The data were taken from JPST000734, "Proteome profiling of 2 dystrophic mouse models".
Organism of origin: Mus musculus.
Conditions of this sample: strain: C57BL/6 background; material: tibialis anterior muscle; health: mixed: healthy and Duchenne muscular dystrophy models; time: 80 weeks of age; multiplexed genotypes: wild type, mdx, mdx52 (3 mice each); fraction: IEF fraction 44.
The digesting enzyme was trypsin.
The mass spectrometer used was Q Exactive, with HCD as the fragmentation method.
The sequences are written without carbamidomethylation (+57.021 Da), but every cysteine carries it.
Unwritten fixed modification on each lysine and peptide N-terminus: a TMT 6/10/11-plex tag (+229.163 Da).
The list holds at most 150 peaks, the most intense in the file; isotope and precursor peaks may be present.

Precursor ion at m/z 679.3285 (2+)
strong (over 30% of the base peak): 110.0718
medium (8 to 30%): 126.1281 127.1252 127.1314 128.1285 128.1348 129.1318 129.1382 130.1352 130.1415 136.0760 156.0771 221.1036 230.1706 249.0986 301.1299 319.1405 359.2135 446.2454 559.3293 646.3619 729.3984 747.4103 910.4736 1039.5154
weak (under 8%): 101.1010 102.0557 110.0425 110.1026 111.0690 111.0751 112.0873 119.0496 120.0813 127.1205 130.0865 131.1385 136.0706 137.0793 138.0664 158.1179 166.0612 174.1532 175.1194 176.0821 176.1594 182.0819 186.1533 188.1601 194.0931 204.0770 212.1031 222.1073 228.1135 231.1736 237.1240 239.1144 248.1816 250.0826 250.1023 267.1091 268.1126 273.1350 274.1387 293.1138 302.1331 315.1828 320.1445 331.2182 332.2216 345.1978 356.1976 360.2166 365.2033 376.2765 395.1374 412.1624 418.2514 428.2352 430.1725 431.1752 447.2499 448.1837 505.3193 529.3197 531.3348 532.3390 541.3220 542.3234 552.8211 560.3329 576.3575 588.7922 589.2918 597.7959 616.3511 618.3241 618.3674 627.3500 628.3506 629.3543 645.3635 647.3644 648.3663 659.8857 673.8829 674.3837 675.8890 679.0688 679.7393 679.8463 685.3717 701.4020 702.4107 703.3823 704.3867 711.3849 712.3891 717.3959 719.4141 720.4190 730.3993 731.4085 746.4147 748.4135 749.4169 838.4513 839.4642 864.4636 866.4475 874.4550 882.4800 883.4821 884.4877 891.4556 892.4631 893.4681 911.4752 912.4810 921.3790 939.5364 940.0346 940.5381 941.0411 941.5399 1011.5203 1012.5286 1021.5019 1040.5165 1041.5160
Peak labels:
y1 +Y: 182.0819
y2 +H: 319.1405
y3 +E: 448.1837
b1 +E: 359.2135
b2 +S: 446.2454
b3 +L: 559.3293
b4 +S: 646.3619
b5 +T: 747.4103
b6 +Y: 910.4736
b7 +E: 1039.5154
b8 2+ +H: 588.7922
y2-H2O: 301.1299
y3-H2O: 430.1725
b2-H2O: 428.2352
b3-H2O: 541.3220
b4-H2O: 628.3506
b5-H2O: 729.3984
b6-H2O: 892.4631
b7-H2O: 1021.5019
a1: 331.2182
a2: 418.2514
a3: 531.3348
a4: 618.3674
a5: 719.4141
a6: 882.4800
a7: 1011.5203
EH-CO internal: 239.1144
EH-H2O internal: 249.0986
EH internal: 267.1091
YE internal: 293.1138
imm E: 102.0557
imm H: 110.0718
imm Y: 136.0760
intact tag: 230.1706
tag reporter: 126.1281
tag reporter: 127.1205
tag reporter: 127.1252
tag reporter: 127.1314
tag reporter: 128.1285
tag reporter: 128.1348
tag reporter: 129.1318
tag reporter: 129.1382
tag reporter: 130.1352
tag reporter: 130.1415
tag reporter: 131.1385
imm H M+1: 111.0751
imm Y M+1: 137.0793
intact tag M+1: 231.1736
EH-H2O internal M+1: 250.1023
EH internal M+1: 268.1126
y2-H2O M+1: 302.1331
y2 M+1: 320.1445
a1 M+1: 332.2216
b1 M+1: 360.2166
y3-H2O M+1: 431.1752
b2 M+1: 447.2499
a3 M+1: 532.3390
b3-H2O M+1: 542.3234
b3 M+1: 560.3329
b8 2+ M+1: 589.2918
b4-H2O M+1: 629.3543
b4 M+1: 647.3644
b4 M+2: 648.3663
a5 M+1: 720.4190
b5-H2O M+1: 730.3993
b5-H2O M+2: 731.4085
b5 M+1: 748.4135
b5 M+2: 749.4169
a6 M+1: 883.4821
a6 M+2: 884.4877
b6-H2O M+1: 893.4681
b6 M+1: 911.4752
b6 M+2: 912.4810
a7 M+1: 1012.5286
b7 M+1: 1040.5165
b7 M+2: 1041.5160
Proposed peptides:
1. ESLSTYEHY, 0.99
Modifications: only the fixed ones
Formula: C58[13C]4H89N12[15N]O21
Precursor mass error: +1.8 ppm
Share of listed intensity explained: 85%
Backbone bonds with an ion: 8 of 8
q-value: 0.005
Protein: Titin (Ttn, A2ASS6)
Organism: Mus musculus
Observed mass: 1356.642 Da
Residues whose order the peaks leave open: none